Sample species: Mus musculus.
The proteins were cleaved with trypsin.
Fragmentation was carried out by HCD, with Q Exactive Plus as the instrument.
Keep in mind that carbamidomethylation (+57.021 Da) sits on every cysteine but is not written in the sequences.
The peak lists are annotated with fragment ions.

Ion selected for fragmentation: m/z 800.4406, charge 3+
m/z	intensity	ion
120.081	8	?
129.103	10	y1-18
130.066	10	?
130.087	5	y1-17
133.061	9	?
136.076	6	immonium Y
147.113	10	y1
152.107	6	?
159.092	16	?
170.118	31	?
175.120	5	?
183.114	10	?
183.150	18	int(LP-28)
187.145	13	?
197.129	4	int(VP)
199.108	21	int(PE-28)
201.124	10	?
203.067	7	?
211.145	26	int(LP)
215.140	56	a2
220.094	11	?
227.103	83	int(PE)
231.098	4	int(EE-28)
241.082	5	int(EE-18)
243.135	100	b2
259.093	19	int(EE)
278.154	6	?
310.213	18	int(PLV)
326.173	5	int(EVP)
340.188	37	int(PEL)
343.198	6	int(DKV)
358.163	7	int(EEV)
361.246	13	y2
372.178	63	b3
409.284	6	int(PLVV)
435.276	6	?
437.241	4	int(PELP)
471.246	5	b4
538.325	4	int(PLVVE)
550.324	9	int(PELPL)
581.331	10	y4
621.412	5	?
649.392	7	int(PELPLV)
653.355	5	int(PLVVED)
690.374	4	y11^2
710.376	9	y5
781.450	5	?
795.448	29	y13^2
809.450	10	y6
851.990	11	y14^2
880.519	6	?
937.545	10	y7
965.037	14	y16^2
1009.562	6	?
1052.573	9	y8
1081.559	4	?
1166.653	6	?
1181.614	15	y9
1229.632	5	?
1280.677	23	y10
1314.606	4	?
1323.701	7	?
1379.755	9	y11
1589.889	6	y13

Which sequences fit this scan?
  IEEVPELPLVVEDKVEGYK(hib)K (90%)

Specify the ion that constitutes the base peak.
m/z 243.135 is identified as b2, representing the first 2 residues (IE), charge 1+.